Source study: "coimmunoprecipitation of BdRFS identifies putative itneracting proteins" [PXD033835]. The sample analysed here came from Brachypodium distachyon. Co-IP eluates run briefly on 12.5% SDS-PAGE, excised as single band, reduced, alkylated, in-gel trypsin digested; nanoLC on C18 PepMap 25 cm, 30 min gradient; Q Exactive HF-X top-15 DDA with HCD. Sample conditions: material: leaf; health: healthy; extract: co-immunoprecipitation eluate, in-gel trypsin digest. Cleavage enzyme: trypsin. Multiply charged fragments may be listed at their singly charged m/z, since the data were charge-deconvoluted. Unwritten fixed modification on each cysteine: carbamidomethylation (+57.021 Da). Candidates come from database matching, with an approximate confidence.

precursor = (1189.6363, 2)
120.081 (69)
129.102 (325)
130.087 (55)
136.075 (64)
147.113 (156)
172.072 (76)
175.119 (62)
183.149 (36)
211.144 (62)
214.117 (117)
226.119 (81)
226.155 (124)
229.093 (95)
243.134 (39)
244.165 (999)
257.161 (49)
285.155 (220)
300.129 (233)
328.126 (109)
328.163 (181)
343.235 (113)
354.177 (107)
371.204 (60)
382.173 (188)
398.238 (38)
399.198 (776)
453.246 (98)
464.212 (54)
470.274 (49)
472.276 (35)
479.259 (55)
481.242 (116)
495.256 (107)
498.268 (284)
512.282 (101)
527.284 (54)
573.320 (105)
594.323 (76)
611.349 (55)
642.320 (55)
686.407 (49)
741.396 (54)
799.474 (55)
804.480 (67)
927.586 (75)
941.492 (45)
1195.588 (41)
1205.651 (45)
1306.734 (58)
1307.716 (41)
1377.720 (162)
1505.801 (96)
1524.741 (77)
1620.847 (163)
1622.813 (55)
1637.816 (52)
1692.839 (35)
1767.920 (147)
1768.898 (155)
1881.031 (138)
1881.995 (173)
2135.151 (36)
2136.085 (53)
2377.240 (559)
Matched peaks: y1 +K (147.113) | y2 +P (244.165) | y3 +V (343.235) | y4 +E (472.276) | y5 +T (573.320) | y6 +L (686.407) | y8 +KL (927.586) | y11 +TYD (1306.734) | y13 +QA (1505.801) | y14 +D (1620.847) | y15 +F (1767.920) | y16 +L (1881.031) | b2 +VN (214.117) | b3 +N (328.163) | b4 +A (399.198) | b5 +V (498.268) | b6 +L (611.349) | b15 (1692.839) | y1-H2O (129.102) | y1-NH3 (130.087) | y2-H2O (226.155) | b4-NH3 (382.173) | b5-NH3 (481.242) | b6-NH3 (594.323) | b7-NH3 (741.396) | a4 (371.204) | a5 (470.274) | int(NN) (229.093) | int(NAV) (285.155) | int(NNA) (300.129) | int(NAVL) (398.238) | int(QATY) (464.212) | Imm-F (120.081) | Imm-Y (136.075)
Putative peptide: VNNAVLFDQATYDKLLTEVPK
Assignment confidence: confident, 98%
Mods: none; Precursor error: +2.2 ppm; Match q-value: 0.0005; Order not fixed by the main ion series: V1-N2, Q9-A10, T11-D13, K14-L15